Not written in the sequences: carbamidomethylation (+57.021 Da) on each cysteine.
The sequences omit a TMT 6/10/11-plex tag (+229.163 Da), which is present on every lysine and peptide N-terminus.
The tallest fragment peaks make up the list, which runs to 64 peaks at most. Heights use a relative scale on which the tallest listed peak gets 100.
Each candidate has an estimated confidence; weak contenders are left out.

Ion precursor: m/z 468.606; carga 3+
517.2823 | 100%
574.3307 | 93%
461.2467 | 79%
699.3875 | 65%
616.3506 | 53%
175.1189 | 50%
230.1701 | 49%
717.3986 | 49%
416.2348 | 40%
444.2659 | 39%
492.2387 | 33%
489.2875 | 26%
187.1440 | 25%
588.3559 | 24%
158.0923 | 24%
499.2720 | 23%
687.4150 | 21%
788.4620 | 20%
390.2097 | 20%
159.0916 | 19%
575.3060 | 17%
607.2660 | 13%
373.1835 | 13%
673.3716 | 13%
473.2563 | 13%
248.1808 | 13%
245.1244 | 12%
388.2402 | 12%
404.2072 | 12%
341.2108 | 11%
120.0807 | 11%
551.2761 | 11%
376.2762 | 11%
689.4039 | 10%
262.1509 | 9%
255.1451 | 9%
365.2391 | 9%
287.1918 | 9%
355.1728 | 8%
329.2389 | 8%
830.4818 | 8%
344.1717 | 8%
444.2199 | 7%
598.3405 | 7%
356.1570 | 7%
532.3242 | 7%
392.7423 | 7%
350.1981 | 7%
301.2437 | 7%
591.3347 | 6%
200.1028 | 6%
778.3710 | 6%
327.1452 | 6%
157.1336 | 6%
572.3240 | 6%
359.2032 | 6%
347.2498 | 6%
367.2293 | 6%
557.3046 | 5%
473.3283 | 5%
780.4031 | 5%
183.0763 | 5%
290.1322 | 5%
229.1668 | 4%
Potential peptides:
1. GETVTILAQSR (99%)
Calculated mass: 1402.7983 Da
Explained intensity: 71%
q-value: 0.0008
Fragment assignments: 175.1189 -> y1+ +R | 262.1509 -> y2+ +S | 390.2097 -> y3+ +Q | 461.2467 -> y4+ +A | 574.3307 -> y5+ +L | 687.4150 -> y6+ +I | 788.4620 -> y7+ +T | 444.2659 -> y8++ +V | 287.1918 -> b1+ +G | 416.2348 -> b2+ +E | 517.2823 -> b3+ +T | 616.3506 -> b4+ +V | 717.3986 -> b5+ +T | 830.4818 -> b6+ +I | 158.0923 -> y1-NH3+ | 245.1244 -> y2-NH3+ | 373.1835 -> y3-NH3+ | 444.2199 -> y4-NH3+ | 557.3046 -> y5-NH3+ | 499.2720 -> b3-H2O+ | 598.3405 -> b4-H2O+ | 699.3875 -> b5-H2O+ | 388.2402 -> a2+ | 489.2875 -> a3+ | 588.3559 -> a4+ | 689.4039 -> a5+ | 200.1028 -> int AQ | 230.1701 -> whole tag

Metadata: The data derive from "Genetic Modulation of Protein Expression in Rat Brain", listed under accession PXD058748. The sample analysed here came from Rattus norvegicus. The sample: material: whole brain. enzyme=trypsin. Instrument and fragmentation method: Orbitrap Fusion, HCD.